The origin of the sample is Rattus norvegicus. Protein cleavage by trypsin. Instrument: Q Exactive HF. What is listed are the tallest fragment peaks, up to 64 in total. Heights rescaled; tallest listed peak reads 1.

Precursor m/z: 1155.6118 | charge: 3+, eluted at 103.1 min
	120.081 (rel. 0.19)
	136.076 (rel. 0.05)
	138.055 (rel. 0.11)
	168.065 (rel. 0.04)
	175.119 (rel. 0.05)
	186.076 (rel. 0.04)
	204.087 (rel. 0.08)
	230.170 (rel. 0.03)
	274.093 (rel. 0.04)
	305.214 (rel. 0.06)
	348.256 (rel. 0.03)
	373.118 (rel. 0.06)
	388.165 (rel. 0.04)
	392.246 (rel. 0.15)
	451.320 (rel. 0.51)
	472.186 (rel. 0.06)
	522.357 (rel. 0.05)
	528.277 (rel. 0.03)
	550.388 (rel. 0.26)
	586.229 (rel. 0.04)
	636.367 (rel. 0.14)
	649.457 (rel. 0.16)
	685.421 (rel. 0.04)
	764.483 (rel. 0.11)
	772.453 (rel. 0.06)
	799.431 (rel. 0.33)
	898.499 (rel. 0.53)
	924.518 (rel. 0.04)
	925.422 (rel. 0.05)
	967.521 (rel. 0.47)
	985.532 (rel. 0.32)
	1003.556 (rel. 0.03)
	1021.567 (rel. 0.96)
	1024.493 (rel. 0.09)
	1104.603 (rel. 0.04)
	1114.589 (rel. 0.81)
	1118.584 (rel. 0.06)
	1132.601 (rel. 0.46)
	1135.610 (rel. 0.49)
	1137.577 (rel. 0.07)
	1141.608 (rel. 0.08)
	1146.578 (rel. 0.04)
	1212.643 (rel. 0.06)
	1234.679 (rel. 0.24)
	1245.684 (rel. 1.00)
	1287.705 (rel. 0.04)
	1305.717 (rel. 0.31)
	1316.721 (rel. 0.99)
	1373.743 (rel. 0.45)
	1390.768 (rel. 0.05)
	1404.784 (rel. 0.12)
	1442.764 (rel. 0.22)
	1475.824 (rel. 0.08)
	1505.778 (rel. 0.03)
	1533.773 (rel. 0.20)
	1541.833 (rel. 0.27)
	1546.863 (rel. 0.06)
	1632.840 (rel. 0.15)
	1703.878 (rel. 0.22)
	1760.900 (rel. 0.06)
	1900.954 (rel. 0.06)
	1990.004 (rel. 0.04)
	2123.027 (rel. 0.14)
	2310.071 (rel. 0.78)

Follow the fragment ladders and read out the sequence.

Precursor (3+) at m/z 1155.6118: neutral mass 3463.814 Da.

Take water plus a proton (19.018) as the start and read the y series from the C-terminus:
y1 451.320: +432.302 = K(+304.21)
y2 550.388: +99.068 = V
y3 649.457: +99.069 = V
y4 764.483: +115.026 = D
y5 924.518: +160.035 = C(+57.02)
y6 1021.567: +97.049 = P
y7 1135.610: +114.043 = N
y8 1234.679: +99.069 = V
y9 1305.717: +71.038 = A
y10 1404.784: +99.067 = V
y11 1475.824: +71.040 = A
y12 1546.863: +71.039 = A
Step from the final y ion to the whole peptide (MH+): 1917.96 = a stretch that the mass alone does not identify

The b series goes from the N-terminus, and its starting value is a proton (1.007):
b1 392.246: +391.239 = S with the terminal +304.21
b3 636.367: +244.121 = tentatively F + P, or L/I + M, order unknown
b4 799.431: +163.064 = Y
b5 898.499: +99.068 = V
b6 985.532: +87.033 = S
b7 1132.601: +147.069 = F
b8 1245.684: +113.083 = L/I
b9 1316.721: +71.037 = A
b10 1373.743: +57.022 = G
b11 1533.773: +160.030 = C(+57.02)
b12 1632.840: +99.067 = V
b13 1703.878: +71.038 = A
b14 1760.900: +57.022 = G
b 1990.004: +229.104 = tentatively Q + T, order unknown

The complement of y 1546.863 lies 158.07 from b 1760.900: tentatively A + S, or G + T, order unknown

From these steps alone: [TMTpro]-S<gap 244.121>YVSFLAGC[Carbamidomethyl]VAG<gap 158.07>AAVAVNPC[Carbamidomethyl]DVVK[TMTpro]. Leu and Ile weigh the same, so both are written L.

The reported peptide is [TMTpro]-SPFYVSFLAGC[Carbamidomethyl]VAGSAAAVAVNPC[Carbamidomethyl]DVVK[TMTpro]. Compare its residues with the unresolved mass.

PF weighs 244.121, for the gap of 244.121.
SA weighs 158.069, for the gap of 158.07.
Calculated mass 3463.813 Da; observed 3463.814 Da.

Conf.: 0.99
Annotated peaks:
- 451.320: y1
- 550.388: y2
- 649.457: y3
- 764.483: y4
- 924.518: y5
- 1021.567: y6
- 1135.610: y7
- 1234.679: y8
- 1305.717: y9
- 1404.784: y10
- 1475.824: y11
- 1546.863: y12
- 392.246: b1
- 636.367: b3
- 799.431: b4
- 898.499: b5
- 985.532: b6
- 1132.601: b7
- 1245.684: b8
- 1316.721: b9
- 1373.743: b10
- 1533.773: b11
- 1632.840: b12
- 1703.878: b13
- 1760.900: b14
- 1990.004: b17
- 1003.556: y6-H2O
- 1118.584: y7-NH3
- 1287.705: y9-H2O
- 967.521: b6-H2O
- 1114.589: b7-H2O
- 1900.954: b16-H2O
- 1104.603: a7
- 1505.778: a11
- 373.118: internal-PC[Carbamidomethyl]D
- 388.165: internal-AGC[Carbamidomethyl]V
- 472.186: internal-PC[Carbamidomethyl]DV
- 120.081: imm. F
- 136.076: imm. Y
- 305.214: intact tag